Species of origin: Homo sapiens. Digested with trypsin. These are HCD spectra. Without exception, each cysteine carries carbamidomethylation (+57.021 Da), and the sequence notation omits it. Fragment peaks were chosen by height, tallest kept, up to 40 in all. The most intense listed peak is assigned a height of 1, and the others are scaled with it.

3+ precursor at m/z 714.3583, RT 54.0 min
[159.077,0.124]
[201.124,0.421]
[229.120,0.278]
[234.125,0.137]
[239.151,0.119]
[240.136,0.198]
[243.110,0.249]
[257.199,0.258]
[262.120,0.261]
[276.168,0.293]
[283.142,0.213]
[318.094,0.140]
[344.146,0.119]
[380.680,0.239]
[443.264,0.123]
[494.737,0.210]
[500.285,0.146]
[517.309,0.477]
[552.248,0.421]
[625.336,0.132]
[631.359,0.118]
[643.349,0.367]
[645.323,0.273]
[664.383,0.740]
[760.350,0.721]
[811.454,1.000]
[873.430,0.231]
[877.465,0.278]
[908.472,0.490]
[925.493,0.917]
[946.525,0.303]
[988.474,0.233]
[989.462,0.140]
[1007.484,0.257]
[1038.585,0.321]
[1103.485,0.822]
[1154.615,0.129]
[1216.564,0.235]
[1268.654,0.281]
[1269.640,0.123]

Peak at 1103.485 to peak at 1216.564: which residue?
The separation is 113.079, consistent with leucine or isoleucine (L/I) at residue mass 113.084.

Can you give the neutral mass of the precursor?
Taking the proton mass 1.00728 off the m/z and then multiplying by 3 gives 2140.053 Da.

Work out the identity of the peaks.
y4: 517.309
y5 +F: 664.383
y6 +F: 811.454
y7 +N: 925.493
y8 +L: 1038.585
y10 +DD: 1268.654
b2 +KK: 257.199
b4 +DA: 443.264
b6 +SD: 645.323
b7 +D: 760.350
b7++: 380.680
b8 +L: 873.430
b9 +D: 988.474
b9++: 494.737
b10 +D: 1103.485
b10++: 552.248
b11 +L: 1216.564
y4-NH3: 500.285
y7-NH3: 908.472
b17-NH3++: 989.462
int. AS: 159.077
int. DL-CO: 201.124
int. DL: 229.120
int. NF-CO: 234.125
int. NQ: 243.110
int. NF: 262.120
int. SDD: 318.094
int. DDL: 344.146

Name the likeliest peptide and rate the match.
KKDASDDLDDLNFFNQKK
Chance of being right: 99%
Alternative assignments: -